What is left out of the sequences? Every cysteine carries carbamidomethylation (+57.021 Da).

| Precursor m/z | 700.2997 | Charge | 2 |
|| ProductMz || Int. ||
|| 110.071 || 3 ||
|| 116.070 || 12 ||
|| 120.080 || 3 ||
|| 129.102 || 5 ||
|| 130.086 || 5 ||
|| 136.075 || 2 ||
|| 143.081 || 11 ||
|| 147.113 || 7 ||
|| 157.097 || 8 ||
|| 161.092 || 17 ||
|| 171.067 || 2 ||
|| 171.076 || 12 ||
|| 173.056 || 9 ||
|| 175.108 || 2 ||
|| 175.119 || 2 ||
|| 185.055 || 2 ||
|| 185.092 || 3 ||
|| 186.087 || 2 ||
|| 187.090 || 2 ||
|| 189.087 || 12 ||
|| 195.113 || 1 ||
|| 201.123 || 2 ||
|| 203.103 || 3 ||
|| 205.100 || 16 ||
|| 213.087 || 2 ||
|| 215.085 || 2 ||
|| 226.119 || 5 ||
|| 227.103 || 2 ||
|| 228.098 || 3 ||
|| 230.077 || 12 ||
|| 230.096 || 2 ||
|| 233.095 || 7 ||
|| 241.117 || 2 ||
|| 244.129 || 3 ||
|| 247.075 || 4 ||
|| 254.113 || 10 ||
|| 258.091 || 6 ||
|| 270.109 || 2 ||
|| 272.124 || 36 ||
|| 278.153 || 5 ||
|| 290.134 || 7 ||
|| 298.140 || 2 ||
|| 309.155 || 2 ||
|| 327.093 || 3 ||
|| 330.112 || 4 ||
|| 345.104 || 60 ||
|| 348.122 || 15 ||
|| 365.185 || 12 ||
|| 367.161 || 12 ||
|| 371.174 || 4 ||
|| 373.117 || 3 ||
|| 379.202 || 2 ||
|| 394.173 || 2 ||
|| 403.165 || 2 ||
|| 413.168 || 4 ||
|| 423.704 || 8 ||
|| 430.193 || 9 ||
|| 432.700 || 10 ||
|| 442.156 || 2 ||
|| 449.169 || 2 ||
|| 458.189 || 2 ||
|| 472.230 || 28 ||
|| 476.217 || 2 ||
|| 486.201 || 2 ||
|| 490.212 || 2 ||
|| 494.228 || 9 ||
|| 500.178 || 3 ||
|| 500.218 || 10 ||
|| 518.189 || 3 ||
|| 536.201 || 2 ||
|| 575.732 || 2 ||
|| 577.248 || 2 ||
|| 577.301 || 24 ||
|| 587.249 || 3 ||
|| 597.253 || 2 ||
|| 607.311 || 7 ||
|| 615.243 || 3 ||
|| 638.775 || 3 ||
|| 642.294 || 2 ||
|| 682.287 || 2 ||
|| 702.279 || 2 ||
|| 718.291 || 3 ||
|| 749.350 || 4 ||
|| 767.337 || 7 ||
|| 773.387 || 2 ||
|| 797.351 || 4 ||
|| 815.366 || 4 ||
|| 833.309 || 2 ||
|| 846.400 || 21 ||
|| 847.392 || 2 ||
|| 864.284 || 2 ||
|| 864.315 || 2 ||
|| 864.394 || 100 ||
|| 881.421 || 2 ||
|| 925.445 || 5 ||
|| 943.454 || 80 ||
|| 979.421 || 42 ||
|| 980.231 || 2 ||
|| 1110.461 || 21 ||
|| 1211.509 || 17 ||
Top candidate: STTMDPCLESMK, 99%
Calculated monoisotopic mass: 1398.5829 Da | Backbone bonds with an ion: 10 of 11 | Measured neutral mass: 1398.585 Da | Residues whose order the peaks leave open: S1-T2
Fragment assignments: 129.102 -> y1-H2O | 130.086 -> y1-NH3 | 147.113 -> y1 | 161.092 -> a2 | 171.076 -> b2-H2O | 175.108 -> internal TT-CO | 185.092 -> internal DP-CO | 189.087 -> b2 | 203.103 -> internal TT | 205.100 -> internal TM-CO | 213.087 -> internal DP | 215.085 -> internal TM-H2O | 230.096 -> internal PC-CO | 233.095 -> internal TM | 247.075 -> internal MD | 258.091 -> internal PC | 272.124 -> b3-H2O | 278.153 -> y2 | 290.134 -> b3 | 330.112 -> internal TMD-H2O | 348.122 -> internal TMD | 365.185 -> y3 | 371.174 -> internal PCL | 373.117 -> internal DPC | 403.165 -> b4-H2O | 432.700 -> y7++ | 449.169 -> internal TTMD | 476.217 -> y4-H2O | 486.201 -> internal DPCL | 490.212 -> y8++ | 494.228 -> y4 | 500.218 -> internal PCLE | 518.189 -> b5-H2O | 536.201 -> b5 | 587.249 -> internal PCLES | 597.253 -> y10-H2O++ | 607.311 -> y5 | 615.243 -> b6-H2O | 718.291 -> internal PCLESM | 767.337 -> y6 | 864.394 -> y7 | 979.421 -> y8 | 1110.461 -> y9 | 1211.509 -> y10
Probably co-isolated: DGGDIPPGDPTTMK, 2+, precursor 700.82. Ions: 173.056 -> b2 | 230.077 -> b3 | 345.104 -> b4 | 379.202 -> y3 | 458.189 -> b5 | 577.301 -> y5 | 749.350 -> y7 | 846.400 -> y8 | 943.454 -> y9

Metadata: The sample: organism: Brassica napus; material: rapeseed protein isolate; extract: alkaline extraction, acid precipitation, soluble at pH 7.2, ultrafiltration 3 kDa. Protease: trypsin. The mass spectrometer used was Orbitrap Exploris 480, with HCD as the fragmentation method.